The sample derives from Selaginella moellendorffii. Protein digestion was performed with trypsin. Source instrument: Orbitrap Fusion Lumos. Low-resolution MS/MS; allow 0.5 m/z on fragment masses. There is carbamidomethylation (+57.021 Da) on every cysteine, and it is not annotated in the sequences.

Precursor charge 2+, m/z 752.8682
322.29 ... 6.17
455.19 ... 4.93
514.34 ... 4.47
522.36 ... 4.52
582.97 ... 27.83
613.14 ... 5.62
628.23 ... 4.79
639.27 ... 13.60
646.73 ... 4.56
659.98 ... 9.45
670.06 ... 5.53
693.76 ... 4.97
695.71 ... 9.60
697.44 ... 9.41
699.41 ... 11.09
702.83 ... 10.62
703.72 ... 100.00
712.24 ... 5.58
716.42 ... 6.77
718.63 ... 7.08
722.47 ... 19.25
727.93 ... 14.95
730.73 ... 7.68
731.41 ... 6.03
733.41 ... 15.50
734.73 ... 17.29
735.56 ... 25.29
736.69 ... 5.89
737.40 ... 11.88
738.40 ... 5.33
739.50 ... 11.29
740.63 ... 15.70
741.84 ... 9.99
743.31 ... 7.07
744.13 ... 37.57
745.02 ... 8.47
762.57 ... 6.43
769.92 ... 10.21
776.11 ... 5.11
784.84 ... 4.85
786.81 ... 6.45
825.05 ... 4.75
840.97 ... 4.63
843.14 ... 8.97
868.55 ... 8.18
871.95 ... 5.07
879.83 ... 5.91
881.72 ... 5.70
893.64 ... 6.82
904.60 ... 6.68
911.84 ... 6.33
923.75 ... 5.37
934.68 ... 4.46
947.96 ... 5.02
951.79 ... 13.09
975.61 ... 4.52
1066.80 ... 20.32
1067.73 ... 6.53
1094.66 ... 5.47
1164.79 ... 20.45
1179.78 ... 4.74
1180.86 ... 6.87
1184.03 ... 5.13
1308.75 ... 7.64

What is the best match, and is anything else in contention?
VPELDNDSIAEFR, very strong

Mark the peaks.
322.29,y2
522.36,y4
703.72,y12^2
722.47,y6
744.13,precursor-H2O^2
934.68,y8-NH3
951.79,y8
1066.80,y9
1067.73,y9 M+1
1179.78,y10
1308.75,y11